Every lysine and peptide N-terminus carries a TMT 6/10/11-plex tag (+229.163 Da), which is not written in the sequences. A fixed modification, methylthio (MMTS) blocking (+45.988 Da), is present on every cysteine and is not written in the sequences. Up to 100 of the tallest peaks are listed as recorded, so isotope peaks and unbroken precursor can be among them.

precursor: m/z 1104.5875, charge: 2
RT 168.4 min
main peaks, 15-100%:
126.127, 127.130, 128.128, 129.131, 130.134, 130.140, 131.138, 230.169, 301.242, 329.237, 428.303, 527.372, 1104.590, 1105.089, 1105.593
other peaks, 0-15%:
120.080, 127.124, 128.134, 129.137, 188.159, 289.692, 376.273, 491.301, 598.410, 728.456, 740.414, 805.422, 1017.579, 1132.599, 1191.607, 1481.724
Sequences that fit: {"VVVAESFDDIVNAEDK": 0.99}
Modified residues: only the fixed ones
Theoretical neutral mass: 2207.1727 Da
Mass error: -5.6 ppm
Bonds covered: 10 of 15
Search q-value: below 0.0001
From protein: Protein disulfide-isomerase A3 (Pdia3, P11598)
Organism: Rattus norvegicus
Fragment ions:
mz,ion
120.08,F immonium
126.13,reporter ion
127.12,reporter ion
127.13,reporter ion
128.13,reporter ion
128.13,reporter ion
129.13,reporter ion
129.14,reporter ion
130.13,reporter ion
130.14,reporter ion
131.14,reporter ion
230.17,cleaved tag
301.24,a1
329.24,b1
376.27,y1
428.30,b2
491.30,y2
527.37,b3
598.41,b4
805.42,y5
1017.58,y7
1104.59,precursor++
1105.09,precursor++ 13C
1105.59,precursor++ 13C2
1132.60,y8
1191.61,b9
1481.72,y11

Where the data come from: The study covers Mus musculus and Rattus norvegicus. Digest: trypsin. Acquisition instrument: Q Exactive HF.